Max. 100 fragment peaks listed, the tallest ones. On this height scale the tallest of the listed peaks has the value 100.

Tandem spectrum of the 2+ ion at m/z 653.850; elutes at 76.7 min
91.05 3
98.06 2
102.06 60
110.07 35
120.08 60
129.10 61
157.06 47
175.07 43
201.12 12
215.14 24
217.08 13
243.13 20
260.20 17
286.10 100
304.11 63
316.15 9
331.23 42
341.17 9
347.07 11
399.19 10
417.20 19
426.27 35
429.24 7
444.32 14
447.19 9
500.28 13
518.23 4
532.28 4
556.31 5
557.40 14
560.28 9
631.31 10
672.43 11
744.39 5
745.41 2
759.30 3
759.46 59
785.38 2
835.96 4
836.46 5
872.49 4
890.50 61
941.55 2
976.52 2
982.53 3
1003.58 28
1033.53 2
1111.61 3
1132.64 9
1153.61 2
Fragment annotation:
260.20,y2
331.23,y3
444.32,y4
557.40,y5
672.43,y6
759.46,y7
890.50,y8
1003.58,y9
1132.64,y10
175.07,b2
304.11,b3
417.20,b4
129.10,y1-H2O
872.49,y8-H2O
157.06,b2-H2O
286.10,b3-H2O
399.19,b4-H2O
215.14,int EL-CO
217.08,int SE
243.13,int EL
316.15,int SDL
429.24,int SDLI
447.19,int LMSD
102.06,immonium E
Candidate: SSELMSDLIALK
Match confidence: very high
Alternative assignments: none close
Modifications: none
Calculated mass: 1305.6850 Da
Bond coverage: 9 of 11
From protein: Dual specificity protein kinase TTK (Ttk, P35761)
Taxon: Mus musculus
Residues whose order the peaks leave open: L11-K12

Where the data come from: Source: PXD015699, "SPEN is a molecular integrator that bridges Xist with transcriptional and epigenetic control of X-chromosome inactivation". Taxon: Mus musculus. Sample details: material: nuclear extract; extract: GFP-trap immunoprecipitate. The digest was prepared with trypsin. Instrument and fragmentation method: Q Exactive HF-X, HCD.